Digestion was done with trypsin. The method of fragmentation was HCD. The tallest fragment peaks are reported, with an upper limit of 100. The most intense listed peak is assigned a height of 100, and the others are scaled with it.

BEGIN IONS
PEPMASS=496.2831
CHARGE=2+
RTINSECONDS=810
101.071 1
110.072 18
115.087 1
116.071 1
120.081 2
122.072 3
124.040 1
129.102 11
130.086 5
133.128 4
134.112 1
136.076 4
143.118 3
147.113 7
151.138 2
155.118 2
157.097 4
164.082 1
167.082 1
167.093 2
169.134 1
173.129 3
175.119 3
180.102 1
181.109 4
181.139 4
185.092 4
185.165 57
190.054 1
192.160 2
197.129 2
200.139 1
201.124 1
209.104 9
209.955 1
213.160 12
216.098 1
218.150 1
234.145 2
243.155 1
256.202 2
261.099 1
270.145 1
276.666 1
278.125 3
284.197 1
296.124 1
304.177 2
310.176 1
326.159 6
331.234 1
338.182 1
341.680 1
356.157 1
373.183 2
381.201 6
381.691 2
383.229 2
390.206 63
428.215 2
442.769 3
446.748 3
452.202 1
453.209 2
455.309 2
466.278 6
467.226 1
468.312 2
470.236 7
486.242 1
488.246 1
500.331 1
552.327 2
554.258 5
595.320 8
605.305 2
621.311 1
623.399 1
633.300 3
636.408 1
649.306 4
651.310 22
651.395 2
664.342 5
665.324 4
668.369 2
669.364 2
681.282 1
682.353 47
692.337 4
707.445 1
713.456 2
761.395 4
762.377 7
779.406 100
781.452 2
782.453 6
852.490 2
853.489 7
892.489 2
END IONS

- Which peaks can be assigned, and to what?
  y1 (147.113) | y2 (310.176) | y3 (466.278) | y4 (595.320) | y5 (682.353) | y5^2+ (341.680) | y6 (779.406) | y6^2+ (390.206) | y7 (892.489) | y7^2+ (446.748) | b2 (213.160) | y1-H2O (129.102) | y1-NH3 (130.086) | y5-H2O (664.342) | y5-NH3 (665.324) | y6-H2O (761.395) | y6-NH3 (762.377) | y6-H2O^2+ (381.201) | y6-NH3^2+ (381.691) | a2 (185.165) | int PS-CO (157.097) | int PS-H2O (167.082) | int PS (185.092) | int SER (373.183) | int PSER (470.236) | int PSERY (633.300) | immonium Y (136.076)

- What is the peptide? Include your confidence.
  VLPSERYK
Estimated confidence: secure

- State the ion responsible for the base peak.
  m/z 779.406 = y6; the last 6 residues (PSERYK), charge 1+.

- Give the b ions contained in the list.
  b2.

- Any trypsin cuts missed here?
  n = 1; after R6.